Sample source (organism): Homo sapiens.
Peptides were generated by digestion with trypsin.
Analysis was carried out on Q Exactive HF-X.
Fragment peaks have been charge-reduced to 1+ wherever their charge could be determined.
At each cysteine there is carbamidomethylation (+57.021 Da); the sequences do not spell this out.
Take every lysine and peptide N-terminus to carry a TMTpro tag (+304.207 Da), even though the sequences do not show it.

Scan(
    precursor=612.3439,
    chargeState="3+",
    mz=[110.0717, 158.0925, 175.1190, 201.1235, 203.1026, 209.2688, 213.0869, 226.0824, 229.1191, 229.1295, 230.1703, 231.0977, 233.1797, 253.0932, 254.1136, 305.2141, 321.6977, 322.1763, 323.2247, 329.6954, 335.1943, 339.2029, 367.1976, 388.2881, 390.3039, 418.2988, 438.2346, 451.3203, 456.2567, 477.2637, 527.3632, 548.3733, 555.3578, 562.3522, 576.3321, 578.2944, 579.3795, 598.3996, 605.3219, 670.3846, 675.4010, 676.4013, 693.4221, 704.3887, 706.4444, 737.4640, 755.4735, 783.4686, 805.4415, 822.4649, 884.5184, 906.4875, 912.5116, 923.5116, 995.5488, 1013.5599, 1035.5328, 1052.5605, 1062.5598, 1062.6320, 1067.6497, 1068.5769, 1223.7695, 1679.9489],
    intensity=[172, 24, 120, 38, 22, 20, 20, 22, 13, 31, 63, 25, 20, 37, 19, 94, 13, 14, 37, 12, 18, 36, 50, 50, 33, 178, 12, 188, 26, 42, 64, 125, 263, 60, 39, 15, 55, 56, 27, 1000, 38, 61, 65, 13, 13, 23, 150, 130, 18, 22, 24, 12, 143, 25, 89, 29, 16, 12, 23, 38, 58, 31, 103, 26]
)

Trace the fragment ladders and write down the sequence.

The precursor at m/z 612.3439 with charge 3+ has a neutral mass of 1834.010 Da.

From the C-terminus, the y series, with water plus one proton (19.018) as its origin:
y1 451.3203: +432.3025 = K(+304.21)
y2 579.3795: +128.0592 = Q
y3 693.4221: +114.0426 = N
y4 822.4649: +129.0428 = E
y5 923.5116: +101.0467 = T
y6 1052.5605: +129.0489 = E
MH+ minus the last y ion: 782.46 = a gap (residues unknown)

For the b series, read from the N-terminus and start from a proton (1.007):
b1 418.2988: +417.2915 = L/I with the terminal +304.21
b2 555.3578: +137.0590 = H
b3 670.3846: +115.0268 = D
b4 783.4686: +113.0840 = L/I
b5 912.5116: +129.0430 = E
b6 1013.5599: +101.0483 = T

Match = LHDIETENQK, mass (calc.) = 1834.008 Da. Note that the steps do not separate L from I.

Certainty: confident, 99%
Marked peaks: 110.07 Imm-H, 201.12 int(DI-28), 203.10 int(ET-28), 213.09 int(ET-18), 229.12 int(DI), 231.10 int(ET), 253.09 int(HD), 305.21 whole tag, 390.30 a1, 418.30 b1, 451.32 y1, 527.36 a2, 555.36 b2, 562.35 y2-17, 579.38 y2, 670.38 b3, 676.40 y3-17, 693.42 y3, 755.47 a4, 783.47 b4, 805.44 y4-17, 822.46 y4, 884.52 a5, 906.49 y5-17, 912.51 b5, 923.51 y5, 995.55 b6-18, 1013.56 b6, 1035.53 y6-17, 1052.56 y6